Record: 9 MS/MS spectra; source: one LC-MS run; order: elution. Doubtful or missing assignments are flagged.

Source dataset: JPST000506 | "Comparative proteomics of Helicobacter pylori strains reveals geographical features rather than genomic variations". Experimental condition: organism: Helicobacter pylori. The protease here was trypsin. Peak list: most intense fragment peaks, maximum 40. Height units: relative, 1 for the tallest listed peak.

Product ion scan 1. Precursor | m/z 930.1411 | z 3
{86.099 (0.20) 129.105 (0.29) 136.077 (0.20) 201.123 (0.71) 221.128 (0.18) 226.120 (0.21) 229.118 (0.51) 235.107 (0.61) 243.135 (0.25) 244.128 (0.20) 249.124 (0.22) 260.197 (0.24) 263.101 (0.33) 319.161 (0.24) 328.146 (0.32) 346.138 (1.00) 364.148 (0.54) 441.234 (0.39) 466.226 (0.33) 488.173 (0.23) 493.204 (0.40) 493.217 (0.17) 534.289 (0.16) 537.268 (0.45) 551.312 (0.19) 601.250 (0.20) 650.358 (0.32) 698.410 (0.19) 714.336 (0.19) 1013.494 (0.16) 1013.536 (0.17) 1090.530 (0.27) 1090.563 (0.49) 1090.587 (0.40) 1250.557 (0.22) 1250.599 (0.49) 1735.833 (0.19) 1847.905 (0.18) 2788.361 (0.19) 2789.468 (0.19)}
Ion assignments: [(260.197, "y2"), (1013.536, "y8"), (1735.833, "y15"), (229.118, "b2"), (698.410, "b6"), (534.289, "y4-NH3"), (201.123, "a2"), (136.077, "imm Y")]
Assignment: DILDKIELIGNEN[Deamidated]HGLYLADQYIK (toss-up, 45%); else DILDKIELIGN[Deamidated]ENHGLYLADQYIK (toss-up, 40%)

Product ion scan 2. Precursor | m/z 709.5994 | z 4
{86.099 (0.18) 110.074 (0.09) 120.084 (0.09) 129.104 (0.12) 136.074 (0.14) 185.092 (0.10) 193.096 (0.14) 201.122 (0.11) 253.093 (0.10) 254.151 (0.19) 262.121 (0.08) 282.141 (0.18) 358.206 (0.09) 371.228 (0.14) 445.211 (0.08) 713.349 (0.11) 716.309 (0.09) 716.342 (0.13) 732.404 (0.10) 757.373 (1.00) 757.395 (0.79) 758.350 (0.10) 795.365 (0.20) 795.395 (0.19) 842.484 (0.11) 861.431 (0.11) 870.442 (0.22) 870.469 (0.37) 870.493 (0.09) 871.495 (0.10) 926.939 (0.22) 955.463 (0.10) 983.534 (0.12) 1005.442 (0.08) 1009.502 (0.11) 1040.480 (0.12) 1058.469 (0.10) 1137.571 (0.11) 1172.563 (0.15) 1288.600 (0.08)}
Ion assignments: [(795.395, "y6"), (1009.502, "y8"), (1172.563, "y9"), (926.939, "y15^2+"), (757.373, "b7"), (870.469, "b8"), (983.534, "b9"), (1288.600, "b22^2+"), (371.228, "y3-H2O"), (955.463, "b17-H2O^2+"), (136.074, "imm Y")]
Assignment: VRLGDTDLIAEVEHDYTIYGE[Carbamidomethyl]ELK (long shot, 25%); else VRLGDTDLIAEVEHDYTIYGEE[Carbamidomethyl]LK (long shot, 15%)

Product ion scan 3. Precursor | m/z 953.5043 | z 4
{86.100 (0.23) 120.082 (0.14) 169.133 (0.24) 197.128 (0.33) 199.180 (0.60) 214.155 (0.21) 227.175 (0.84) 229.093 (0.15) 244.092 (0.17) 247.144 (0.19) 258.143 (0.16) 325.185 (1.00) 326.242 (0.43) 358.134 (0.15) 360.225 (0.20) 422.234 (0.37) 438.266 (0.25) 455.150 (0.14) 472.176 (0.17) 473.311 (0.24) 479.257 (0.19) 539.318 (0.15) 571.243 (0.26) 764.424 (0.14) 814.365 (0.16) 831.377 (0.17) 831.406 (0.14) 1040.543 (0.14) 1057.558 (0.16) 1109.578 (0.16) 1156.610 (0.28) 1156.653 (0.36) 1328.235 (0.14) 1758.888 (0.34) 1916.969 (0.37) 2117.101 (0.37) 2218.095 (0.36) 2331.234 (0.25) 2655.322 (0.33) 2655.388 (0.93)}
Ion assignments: [(422.234, "y3"), (764.424, "y6"), (1758.888, "y14"), (1916.969, "y16"), (2117.101, "y18"), (1109.578, "y19^2+"), (2331.234, "y20"), (2655.388, "y23"), (1328.235, "y23^2+"), (227.175, "b2"), (326.242, "b3"), (473.311, "b4"), (1057.558, "b9"), (1156.653, "b10"), (258.143, "y2-NH3"), (1040.543, "b9-NH3"), (199.180, "a2"), (169.133, "internal VP-CO"), (197.128, "internal VP"), (229.093, "internal NN"), (244.092, "internal NE"), (247.144, "internal VF"), (325.185, "internal PVQ"), (358.134, "internal NEN"), (360.225, "internal IVF"), (438.266, "internal PVQL"), (472.176, "internal NENN"), (539.318, "internal PVQLT"), (120.082, "imm F")]
Assignment: LIVFLNENNVPVQLTSISAPEH[Carbamidomethyl]KFEGLTQIFQK (long shot, 20%); else LIVFLNENNVPVQLTSISAPEHK[Carbamidomethyl]FEGLTQIFQK (long shot, 5%); else LIVFLNENNVPVQLTSISAPEHKFE[Carbamidomethyl]GLTQIFQK (long shot, 5%); else LIVFLNENNVPVQLTSISAPE[Carbamidomethyl]HKFEGLTQIFQK (long shot, 5%)

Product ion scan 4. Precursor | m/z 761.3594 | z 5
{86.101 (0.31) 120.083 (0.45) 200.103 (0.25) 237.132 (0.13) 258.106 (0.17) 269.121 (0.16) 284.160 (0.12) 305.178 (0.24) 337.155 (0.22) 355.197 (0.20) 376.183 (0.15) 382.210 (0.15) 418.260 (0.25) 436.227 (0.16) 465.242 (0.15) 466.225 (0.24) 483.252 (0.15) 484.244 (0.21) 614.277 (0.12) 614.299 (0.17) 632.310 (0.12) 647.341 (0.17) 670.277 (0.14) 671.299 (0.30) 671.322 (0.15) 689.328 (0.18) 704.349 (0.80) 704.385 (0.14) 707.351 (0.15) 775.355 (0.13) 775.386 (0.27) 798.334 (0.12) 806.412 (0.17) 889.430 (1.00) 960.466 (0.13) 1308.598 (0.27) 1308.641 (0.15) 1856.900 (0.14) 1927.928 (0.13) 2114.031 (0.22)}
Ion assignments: [(305.178, "y3"), (418.260, "y4"), (647.341, "y6"), (704.349, "y7"), (775.386, "y8"), (889.430, "y9"), (960.466, "y10"), (1308.598, "y13"), (1856.900, "y18"), (1927.928, "y19"), (2114.031, "y21"), (200.103, "b2"), (632.310, "b6"), (689.328, "b7"), (269.121, "b3-H2O"), (382.210, "b4-H2O"), (483.252, "b5-H2O"), (484.244, "b5-NH3"), (614.299, "b6-H2O"), (671.322, "b7-H2O"), (237.132, "internal HV"), (258.106, "internal DAA"), (376.183, "internal FLD"), (436.227, "internal AQHV"), (120.083, "imm F")]
Assignment: QASITMGPSGN[Deamidated]GGAAGAFLDAALAQHVFNSANAGNDLSAK (likely, 80%); else QASITMGPSGNGGAAGAFLDAALAQHVFNSANAGNDLSAK via the M+1 peak (long shot, 5%)

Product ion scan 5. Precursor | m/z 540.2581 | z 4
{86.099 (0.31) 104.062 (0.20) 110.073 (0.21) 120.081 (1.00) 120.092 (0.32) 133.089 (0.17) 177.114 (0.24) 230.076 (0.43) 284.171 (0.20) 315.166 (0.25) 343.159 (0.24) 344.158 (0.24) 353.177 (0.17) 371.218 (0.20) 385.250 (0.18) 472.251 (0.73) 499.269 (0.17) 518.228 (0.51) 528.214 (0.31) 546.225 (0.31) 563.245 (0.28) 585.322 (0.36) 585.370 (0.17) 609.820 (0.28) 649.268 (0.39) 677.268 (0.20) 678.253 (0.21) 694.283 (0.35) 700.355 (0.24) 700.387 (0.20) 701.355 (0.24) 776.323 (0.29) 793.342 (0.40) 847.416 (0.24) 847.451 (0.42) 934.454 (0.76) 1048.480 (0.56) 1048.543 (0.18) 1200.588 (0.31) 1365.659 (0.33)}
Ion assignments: [(284.171, "y2"), (472.251, "y4"), (585.322, "y5"), (700.355, "y6"), (847.416, "y7"), (934.454, "y8"), (1048.480, "y9"), (609.820, "y11^2+"), (1365.659, "y12"), (230.076, "b2"), (343.159, "b3"), (563.245, "b5"), (694.283, "b6"), (793.342, "b7"), (1200.588, "y11-H2O"), (546.225, "b5-NH3"), (677.268, "b6-NH3"), (776.323, "b7-NH3"), (315.166, "a3"), (86.099, "imm L/I"), (110.073, "imm H"), (120.081, "imm F")]
Assignment: NN[Deamidated]LYGMVFGLNSFDITSHK (likely, 75%); else N[Deamidated]NLYGMVFGLNSFDITSHK (long shot, 25%)

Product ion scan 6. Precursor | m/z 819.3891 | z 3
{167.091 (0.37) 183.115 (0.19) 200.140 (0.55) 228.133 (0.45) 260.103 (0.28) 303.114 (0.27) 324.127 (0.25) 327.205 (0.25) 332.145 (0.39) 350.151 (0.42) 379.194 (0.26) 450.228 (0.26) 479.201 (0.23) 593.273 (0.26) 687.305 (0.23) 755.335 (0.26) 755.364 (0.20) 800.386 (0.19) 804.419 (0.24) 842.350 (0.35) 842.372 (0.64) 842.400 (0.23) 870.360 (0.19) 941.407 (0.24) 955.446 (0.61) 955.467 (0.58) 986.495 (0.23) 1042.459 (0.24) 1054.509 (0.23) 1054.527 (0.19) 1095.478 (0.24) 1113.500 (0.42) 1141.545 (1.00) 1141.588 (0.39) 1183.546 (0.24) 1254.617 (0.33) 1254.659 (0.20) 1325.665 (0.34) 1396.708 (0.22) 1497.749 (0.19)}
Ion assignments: [(350.151, "y2"), (479.201, "y3"), (755.335, "y5"), (842.372, "y6"), (955.467, "y7"), (1054.527, "y8"), (1141.545, "y9"), (1254.659, "y10"), (1325.665, "y11"), (1396.708, "y12"), (1497.749, "y13"), (228.133, "b2"), (327.205, "b3"), (332.145, "y2-H2O"), (804.419, "y15-H2O^2+"), (870.360, "b9-H2O"), (941.407, "b10-H2O"), (1042.459, "b11-H2O"), (1113.500, "b12-H2O"), (200.140, "a2"), (260.103, "internal VC[Carbamidomethyl]"), (324.127, "internal EH[Carbamidomethyl]")]
Assignment: QVVC[Carbamidomethyl]AASDGATAALSVISYLEH[Carbamidomethyl]H (toss-up, 45%); else QVVC[Carbamidomethyl]AASDGATAALSVISYLEHH[Carbamidomethyl] (long shot, 30%)

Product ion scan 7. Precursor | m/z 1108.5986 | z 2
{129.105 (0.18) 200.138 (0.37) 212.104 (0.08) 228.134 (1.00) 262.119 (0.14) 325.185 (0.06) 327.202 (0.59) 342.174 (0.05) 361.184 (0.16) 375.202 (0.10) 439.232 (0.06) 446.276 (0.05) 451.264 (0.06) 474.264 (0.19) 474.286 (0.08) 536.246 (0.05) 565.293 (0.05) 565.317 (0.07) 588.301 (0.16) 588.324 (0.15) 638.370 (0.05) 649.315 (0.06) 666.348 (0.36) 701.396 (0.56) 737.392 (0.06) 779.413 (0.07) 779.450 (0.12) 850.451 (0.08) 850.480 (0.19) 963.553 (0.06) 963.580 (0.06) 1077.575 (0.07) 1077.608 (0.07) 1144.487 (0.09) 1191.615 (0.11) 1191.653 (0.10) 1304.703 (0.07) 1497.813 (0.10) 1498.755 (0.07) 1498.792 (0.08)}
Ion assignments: [(451.264, "y3"), (565.317, "y4"), (666.348, "y5"), (779.450, "y6"), (850.480, "y7"), (963.553, "y8"), (1077.608, "y9"), (1191.653, "y10"), (228.134, "b2"), (327.202, "b3"), (474.264, "b4"), (588.324, "b5"), (701.396, "b6"), (1497.813, "y13-H2O"), (1498.792, "y13-NH3"), (200.138, "a2"), (446.276, "a4"), (212.104, "internal PN"), (262.119, "internal FN"), (325.185, "internal NLP"), (342.174, "internal NLN"), (361.184, "internal VFN"), (375.202, "internal FNL"), (439.232, "internal NLPN")]
Assignment: [Carbamidomethyl]-VAVFNLPNLNNLAITNYIR (long shot, 35%); else [Carbamidomethyl]-VAVFNLPNLNNLAITNYLR (long shot, 35%)

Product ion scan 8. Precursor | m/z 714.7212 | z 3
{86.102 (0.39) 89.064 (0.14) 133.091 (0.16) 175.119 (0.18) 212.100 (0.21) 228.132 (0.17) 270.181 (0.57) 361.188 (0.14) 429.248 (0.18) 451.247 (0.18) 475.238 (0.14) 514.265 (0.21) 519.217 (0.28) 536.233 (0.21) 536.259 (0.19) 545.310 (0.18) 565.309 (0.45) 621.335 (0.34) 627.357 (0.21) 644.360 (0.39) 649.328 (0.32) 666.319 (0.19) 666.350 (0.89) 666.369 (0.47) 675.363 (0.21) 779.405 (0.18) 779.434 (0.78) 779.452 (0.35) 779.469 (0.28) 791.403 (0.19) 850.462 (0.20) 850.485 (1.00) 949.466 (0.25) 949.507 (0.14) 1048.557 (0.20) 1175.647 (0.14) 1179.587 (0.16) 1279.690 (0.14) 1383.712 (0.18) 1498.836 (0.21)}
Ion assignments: [(175.119, "y1"), (565.309, "y4"), (666.350, "y5"), (779.434, "y6"), (850.485, "y7"), (270.181, "b3"), (514.265, "b5"), (627.357, "b6"), (649.328, "y5-NH3"), (644.360, "y11-NH3^2+"), (1048.557, "b10-NH3"), (228.132, "internal NL")]
Assignment: VAVFN[Ammonia-loss]LPNLNNLAITNYIR (long shot, 30%)

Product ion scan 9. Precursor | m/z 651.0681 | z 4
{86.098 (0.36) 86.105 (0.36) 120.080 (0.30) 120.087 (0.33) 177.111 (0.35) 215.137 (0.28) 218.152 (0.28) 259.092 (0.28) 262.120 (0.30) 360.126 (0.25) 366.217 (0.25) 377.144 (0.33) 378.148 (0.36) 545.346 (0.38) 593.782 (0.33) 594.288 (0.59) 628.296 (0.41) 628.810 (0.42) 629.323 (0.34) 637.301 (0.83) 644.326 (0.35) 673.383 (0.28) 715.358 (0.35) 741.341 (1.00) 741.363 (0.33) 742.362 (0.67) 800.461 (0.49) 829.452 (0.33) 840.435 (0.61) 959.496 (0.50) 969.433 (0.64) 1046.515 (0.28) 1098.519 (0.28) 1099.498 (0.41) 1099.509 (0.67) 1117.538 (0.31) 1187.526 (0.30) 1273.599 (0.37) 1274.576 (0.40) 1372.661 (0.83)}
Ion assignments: [(218.152, "y2"), (594.288, "y5"), (741.363, "y6"), (840.435, "y7"), (1098.519, "y9"), (644.326, "b5"), (715.358, "b6"), (959.496, "b8"), (1046.515, "b9"), (1117.538, "b10"), (593.782, "b11-H2O^2+"), (1273.599, "b12-H2O"), (1274.576, "b12-NH3"), (637.301, "b12-H2O^2+"), (1372.661, "b13-H2O"), (259.092, "internal EE"), (262.120, "internal FN"), (377.144, "internal FND"), (86.098, "imm L/I"), (120.080, "imm F")]
Assignment: [Carbamidomethyl]-AQLHHAIMSASSVIEEVFNDFAK (long shot, 25%); else AQLHH[Carbamidomethyl]AIMSASSVIEEVFNDFAK (long shot, 5%); else AQLH[Carbamidomethyl]HAIMSASSVIEEVFNDFAK (long shot, 5%)